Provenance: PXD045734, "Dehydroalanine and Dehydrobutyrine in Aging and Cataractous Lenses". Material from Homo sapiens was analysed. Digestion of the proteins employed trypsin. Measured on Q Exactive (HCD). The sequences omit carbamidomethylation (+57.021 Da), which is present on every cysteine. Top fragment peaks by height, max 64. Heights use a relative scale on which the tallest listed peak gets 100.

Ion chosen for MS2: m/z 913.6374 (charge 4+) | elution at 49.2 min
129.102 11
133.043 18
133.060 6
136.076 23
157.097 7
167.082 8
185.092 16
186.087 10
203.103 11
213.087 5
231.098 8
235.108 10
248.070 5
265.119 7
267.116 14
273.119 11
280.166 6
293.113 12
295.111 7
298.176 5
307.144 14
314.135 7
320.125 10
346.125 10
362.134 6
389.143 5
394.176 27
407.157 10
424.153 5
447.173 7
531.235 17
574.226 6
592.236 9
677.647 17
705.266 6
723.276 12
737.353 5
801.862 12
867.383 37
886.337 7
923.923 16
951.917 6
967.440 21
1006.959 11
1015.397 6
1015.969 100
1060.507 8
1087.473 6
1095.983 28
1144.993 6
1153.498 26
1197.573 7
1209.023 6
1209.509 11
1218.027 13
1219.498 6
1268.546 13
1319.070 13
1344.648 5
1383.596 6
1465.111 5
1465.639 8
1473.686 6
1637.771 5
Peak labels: 1015.969 (y16 2+); 867.383 (y13 2+); 1095.983 (y17 2+); 394.176 (y3); 1153.498 (y18 2+); 136.076 (immonium Y); 967.440 (y15 2+); 133.043 (immonium C(cam)); 677.647 (y16 3+); 531.235 (y4); 185.092 (int. PS); 923.923 (y14 2+); 267.116 (int. MY-CO); 307.144 (y2); 1218.027 (y19 2+); 1319.070 (y21 2+); 1268.546 (y20 2+); 723.276 (b7); 801.862 (y12 2+); 293.113 (int. YE); 1006.959 (y16-H2O 2+); 129.102 (y1-H2O); 273.119 (int. SGQ); 1209.509 (y19-NH3 2+); 203.103 (int. TT); 235.108 (int. FS); 407.157 (b4); 186.087 (int. GQ); 346.125 (int. TED); 320.125 (b3); 592.236 (b6); 1060.507 (y8); 167.082 (int. PS-H2O); 231.098 (int. ET); 157.097 (int. PS-CO); 265.119 (int. YE-CO); 447.173 (int. TTED); 1197.573 (y9); 295.111 (int. MY); 886.337 (b8); 1015.397 (b9); 1087.473 (y17-NH3 2+); 705.266 (b7-H2O); 1144.993 (y18-NH3 2+); 1209.023 (y19-H2O 2+); 1383.596 (y22 2+); 574.226 (b6-H2O); 280.166 (int. PSI-H2O); 1473.686 (y11); 298.176 (int. PSI); 389.143 (b4-H2O); 1344.648 (y10); 1465.111 (y23 2+); 248.070 (int. SC); 213.087 (int. ET-H2O); 424.153 (int. MYE)
Peptide: GDFSGQMYETTEDCPSIMEQ(deam)FHMREIHSCK
Est. probability: 98%
Chemical formula: C152H227N41O54S5
Share of listed intensity explained: 93%
Backbone bonds with an ion: 22 of 29
Protein match: Gamma-crystallin S (CRYGS, P22914)
Organism: Homo sapiens
Measured neutral mass: 3650.520 Da
Order not fixed by the main ion series: G1-F3, G5-Q6, M23-I26, C29-K30